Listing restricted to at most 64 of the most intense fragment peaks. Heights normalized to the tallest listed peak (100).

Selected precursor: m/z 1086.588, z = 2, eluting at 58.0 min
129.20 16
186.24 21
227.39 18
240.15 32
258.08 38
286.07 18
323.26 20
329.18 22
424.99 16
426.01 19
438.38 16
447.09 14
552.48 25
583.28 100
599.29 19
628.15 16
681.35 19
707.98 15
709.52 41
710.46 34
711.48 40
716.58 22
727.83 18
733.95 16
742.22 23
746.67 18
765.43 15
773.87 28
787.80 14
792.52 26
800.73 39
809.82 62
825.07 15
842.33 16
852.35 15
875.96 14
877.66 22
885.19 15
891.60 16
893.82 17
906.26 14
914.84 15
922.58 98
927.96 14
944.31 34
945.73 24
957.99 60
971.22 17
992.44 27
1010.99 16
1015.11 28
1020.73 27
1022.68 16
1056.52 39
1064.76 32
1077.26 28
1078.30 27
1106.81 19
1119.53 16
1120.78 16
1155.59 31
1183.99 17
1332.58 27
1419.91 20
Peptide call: (carb)-TIAPEPTPNSTPVIKPPGNAK, 35%
Precursor neutral mass: 2171.161 Da
Fragment matches:
y1-18 129.20
b2-18 240.15
b2 258.08
b3 329.18
b4 426.01
y6 583.28
y7 711.48
y16(2+) 809.82
y18(2+) 922.58
y19(2+) 957.99
y10 1020.73
y14 1419.91

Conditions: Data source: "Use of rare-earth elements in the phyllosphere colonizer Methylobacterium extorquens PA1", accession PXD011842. The sample derives from Methylorubrum extorquens PA1. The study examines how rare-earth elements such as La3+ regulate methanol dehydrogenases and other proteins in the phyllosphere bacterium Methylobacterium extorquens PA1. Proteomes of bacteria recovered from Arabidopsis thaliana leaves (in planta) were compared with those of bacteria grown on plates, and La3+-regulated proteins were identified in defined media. Sample conditions: strain: PA1; material: bacterial cells; setting: in planta (Arabidopsis thaliana phyllosphere). The enzyme used for digestion was trypsin. The instrument in this experiment was Orbitrap Fusion; ions were fragmented by HCD. Fragment masses are of low resolution, good to about 0.5 m/z.